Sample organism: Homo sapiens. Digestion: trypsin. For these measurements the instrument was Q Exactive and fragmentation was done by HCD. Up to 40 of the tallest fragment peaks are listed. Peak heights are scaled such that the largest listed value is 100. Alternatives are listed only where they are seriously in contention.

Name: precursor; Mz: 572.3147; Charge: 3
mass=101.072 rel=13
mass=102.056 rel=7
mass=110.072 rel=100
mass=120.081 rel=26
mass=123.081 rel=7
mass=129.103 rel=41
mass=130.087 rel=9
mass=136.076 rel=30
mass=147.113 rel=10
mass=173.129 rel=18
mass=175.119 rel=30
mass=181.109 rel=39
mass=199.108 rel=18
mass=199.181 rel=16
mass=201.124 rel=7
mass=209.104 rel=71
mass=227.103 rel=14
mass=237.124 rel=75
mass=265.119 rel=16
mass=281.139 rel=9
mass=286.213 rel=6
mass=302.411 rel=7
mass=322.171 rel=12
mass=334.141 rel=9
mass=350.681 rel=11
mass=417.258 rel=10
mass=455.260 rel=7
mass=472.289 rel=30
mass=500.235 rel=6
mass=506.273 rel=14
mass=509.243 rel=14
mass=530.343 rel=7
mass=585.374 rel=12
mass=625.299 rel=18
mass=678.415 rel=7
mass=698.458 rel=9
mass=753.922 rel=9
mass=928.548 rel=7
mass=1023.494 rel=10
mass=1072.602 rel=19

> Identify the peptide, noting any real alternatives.
HAPSLHGSTELLPLSR (99%)

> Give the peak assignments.
imm. H (110.072); b_2 (209.104); a_2 (181.109); y_1 (175.119); y_4 (472.289); y_10 (1072.602); internal SL-CO (173.129); b_10^2 (509.243); b_5 (506.273); b_6^2 (322.171); y_5 (585.374); b_7^2 (350.681); y_6 (698.458); y_14^2 (753.922); imm. E (102.056); y_4-NH3 (455.260); y_8 (928.548); internal SL (201.124); b_10-H2O^2 (500.235)

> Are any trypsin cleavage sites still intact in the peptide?
The peptide contains none.

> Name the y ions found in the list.
y1, y4, y5, y6, y8, y10 and y14.